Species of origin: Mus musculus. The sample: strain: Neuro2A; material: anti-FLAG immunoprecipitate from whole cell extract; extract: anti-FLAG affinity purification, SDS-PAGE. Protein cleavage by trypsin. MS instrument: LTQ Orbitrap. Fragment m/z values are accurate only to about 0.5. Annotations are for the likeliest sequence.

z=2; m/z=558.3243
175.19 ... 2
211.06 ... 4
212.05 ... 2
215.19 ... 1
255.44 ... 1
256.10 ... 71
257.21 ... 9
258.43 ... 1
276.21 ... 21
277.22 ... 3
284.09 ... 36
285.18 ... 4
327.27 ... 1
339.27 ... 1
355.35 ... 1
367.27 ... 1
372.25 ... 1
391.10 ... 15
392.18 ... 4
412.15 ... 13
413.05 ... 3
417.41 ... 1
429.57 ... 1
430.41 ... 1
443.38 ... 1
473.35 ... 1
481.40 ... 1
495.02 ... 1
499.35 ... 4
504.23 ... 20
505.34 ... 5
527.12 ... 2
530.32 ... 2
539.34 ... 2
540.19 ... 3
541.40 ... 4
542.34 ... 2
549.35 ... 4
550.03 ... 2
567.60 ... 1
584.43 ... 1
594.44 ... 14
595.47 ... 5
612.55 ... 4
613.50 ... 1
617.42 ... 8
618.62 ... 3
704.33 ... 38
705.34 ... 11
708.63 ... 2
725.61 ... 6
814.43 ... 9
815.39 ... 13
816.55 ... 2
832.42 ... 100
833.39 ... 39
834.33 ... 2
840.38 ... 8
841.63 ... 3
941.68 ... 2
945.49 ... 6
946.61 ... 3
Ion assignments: 276.21 -> y(2) +TR; 391.10 -> y(3) +D; 504.23 -> y(4) +L; 617.42 -> y(5) +L; 704.33 -> y(6) +S; 832.42 -> y(7) +Q; 945.49 -> y(8) +L; 284.09 -> b(2) +(+57.02)-LL; 412.15 -> b(3) +Q; 499.35 -> b(4) +S; 612.55 -> b(5) +L; 725.61 -> b(6) +L; 840.38 -> b(7) +D; 814.43 -> y(7)-H2O; 815.39 -> y(7)-NH3; 594.44 -> b(5)-H2O; 256.10 -> a(2); 549.35 -> prec-H2O++; 392.18 -> y(3) isotope; 413.05 -> b(3) isotope; 505.34 -> y(4) isotope; 595.47 -> b(5)-H2O isotope; 613.50 -> b(5) isotope; 705.34 -> y(6) isotope; 816.55 -> y(7)-NH3 isotope; 833.39 -> y(7) isotope; 946.61 -> y(8) isotope
Match: (+57.02)-LLQSLLDTR (confidence 85%)
Cleavages seen: 7 of 8; Organism: Mus musculus; Observed mass: 1114.634 Da